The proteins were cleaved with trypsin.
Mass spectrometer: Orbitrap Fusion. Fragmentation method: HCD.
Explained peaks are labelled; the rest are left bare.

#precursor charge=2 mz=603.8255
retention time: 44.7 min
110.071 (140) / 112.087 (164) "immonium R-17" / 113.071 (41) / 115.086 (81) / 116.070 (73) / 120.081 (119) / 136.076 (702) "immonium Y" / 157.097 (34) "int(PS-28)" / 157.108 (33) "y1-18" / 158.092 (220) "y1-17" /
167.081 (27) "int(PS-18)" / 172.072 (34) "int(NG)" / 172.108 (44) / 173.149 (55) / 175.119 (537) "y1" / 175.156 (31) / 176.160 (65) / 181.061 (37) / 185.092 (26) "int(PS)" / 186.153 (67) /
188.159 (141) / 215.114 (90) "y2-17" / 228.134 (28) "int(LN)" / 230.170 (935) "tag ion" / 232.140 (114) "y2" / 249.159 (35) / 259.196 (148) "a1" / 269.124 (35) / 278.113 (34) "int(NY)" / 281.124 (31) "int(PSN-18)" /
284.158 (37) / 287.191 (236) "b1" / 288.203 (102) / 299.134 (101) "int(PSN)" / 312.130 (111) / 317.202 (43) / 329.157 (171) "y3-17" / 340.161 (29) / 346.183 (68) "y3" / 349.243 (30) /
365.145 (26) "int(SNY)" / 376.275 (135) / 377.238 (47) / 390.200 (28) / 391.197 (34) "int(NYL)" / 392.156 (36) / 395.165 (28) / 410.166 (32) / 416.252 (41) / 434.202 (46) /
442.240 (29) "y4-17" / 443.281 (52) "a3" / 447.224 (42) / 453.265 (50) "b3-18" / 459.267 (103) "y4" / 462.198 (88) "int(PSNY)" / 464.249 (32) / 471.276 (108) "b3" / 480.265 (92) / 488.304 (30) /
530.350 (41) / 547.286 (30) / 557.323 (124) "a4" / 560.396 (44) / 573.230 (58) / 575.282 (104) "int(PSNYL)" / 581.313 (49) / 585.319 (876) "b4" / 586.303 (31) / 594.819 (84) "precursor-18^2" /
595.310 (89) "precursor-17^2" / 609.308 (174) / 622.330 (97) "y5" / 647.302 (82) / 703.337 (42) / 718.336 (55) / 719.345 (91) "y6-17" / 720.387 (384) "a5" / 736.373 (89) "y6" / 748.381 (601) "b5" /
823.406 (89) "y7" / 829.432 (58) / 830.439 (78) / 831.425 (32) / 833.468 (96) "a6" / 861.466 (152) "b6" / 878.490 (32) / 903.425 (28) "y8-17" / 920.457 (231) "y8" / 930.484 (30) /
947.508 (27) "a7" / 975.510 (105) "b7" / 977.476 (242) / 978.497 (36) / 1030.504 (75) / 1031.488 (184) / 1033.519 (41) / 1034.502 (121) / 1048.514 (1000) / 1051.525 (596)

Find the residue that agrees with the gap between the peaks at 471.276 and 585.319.
Difference 114.043, in line with asparagine (N) (residue mass 114.043).

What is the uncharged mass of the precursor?
By the relation M = (m/z − 1.00728) × 2, M is 1205.636 Da.

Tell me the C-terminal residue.
That is arginine (R).

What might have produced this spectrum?
[TMT6plex]-GPSNYLNGR (99%)

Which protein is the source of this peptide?
Viking, isoform A (vkg, Q9VMV5), residues 1895 to 1903.

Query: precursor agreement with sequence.
By calculation the m/z is 603.8251, which means an error of +0.7 ppm.